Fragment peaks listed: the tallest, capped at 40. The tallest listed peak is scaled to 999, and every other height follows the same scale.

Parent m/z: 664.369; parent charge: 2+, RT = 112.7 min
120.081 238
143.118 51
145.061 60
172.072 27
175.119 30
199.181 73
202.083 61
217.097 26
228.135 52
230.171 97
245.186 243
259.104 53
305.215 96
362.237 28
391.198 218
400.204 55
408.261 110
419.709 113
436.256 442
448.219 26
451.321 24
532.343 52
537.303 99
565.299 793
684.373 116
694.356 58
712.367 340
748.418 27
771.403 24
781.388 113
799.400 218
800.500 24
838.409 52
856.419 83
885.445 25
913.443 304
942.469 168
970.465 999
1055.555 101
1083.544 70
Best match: [TMTpro]-MEFSGGGLLL
Posterior probability: 99%
Molecular formula: C54[13C]7H99N11[15N]2O17S
Explained intensity: 85%
Backbone bonds with an ion: 8 of 9
Stretches of unproven order: none
Peak identities: 120.081: imm(F) | 145.061: int(SG) | 172.072: int(GGG) | 202.083: int(SGG) | 228.135: int(GGL) | 245.186: y2 | 259.104: int(SGGG) | 305.215: whole tag | 408.261: a1 | 436.256: b1 | 537.303: a2 | 565.299: b2 | 684.373: a3 | 694.356: b3-18 | 712.367: b3 | 771.403: a4 | 781.388: b4-18 | 799.400: b4 | 838.409: b5-18 | 856.419: b5 | 885.445: a6 | 913.443: b6 | 942.469: a7 | 970.465: b7 | 1055.555: a8 | 1083.544: b8

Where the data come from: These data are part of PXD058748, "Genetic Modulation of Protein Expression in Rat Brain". Source species: Rattus norvegicus. Experimental condition: material: whole brain. Cleavage enzyme: trypsin. Instrument: Orbitrap Fusion (fragmentation by HCD).